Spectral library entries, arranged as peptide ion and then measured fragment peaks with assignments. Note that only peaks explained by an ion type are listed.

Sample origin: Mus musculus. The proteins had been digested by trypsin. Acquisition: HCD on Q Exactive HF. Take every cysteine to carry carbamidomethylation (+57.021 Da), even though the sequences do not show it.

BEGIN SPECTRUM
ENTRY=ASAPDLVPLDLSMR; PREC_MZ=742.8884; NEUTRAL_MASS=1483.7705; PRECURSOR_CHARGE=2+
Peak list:
141.064, Intensität 36 [b2-H2O]
159.076, Intensität 39 [b2]
169.133, Intensität 24 [internal-VP-CO]
173.128, Intensität 24 [internal-LS-CO]
175.118, Intensität 139 [y1]
183.148, Intensität 52 [internal-PL-CO]
185.092, Intensität 44 [internal-PD-CO]
185.164, Intensität 18 [internal-LV-CO]
197.128, Intensität 45 [internal-VP]
201.122, Intensität 58 [internal-LS]
211.143, Intensität 17 [internal-PL]
212.102, Intensität 74 [b3-H2O]
213.086, Intensität 298 [internal-PD]
213.159, Intensität 17 [internal-LV]
229.116, Intensität 19 [internal-DL]
230.113, Intensität 18 [b3]
284.124, Intensität 52 [internal-APD]
326.169, Intensität 425 [internal-PDL]
425.239, Intensität 115 [internal-PDLV]
506.273, Intensität 118 [y4]
537.263, Intensität 39 [b6-H2O]
628.340, Intensität 18 [y11++]
814.406, Intensität 20 [y7-NH3]
831.435, Intensität 1000 [y7]
930.504, Intensität 148 [y8]
1043.597, Intensität 76 [y9]
1158.604, Intensität 57 [y10]
1255.664, Intensität 103 [y11]
END SPECTRUM
Match probability: 99%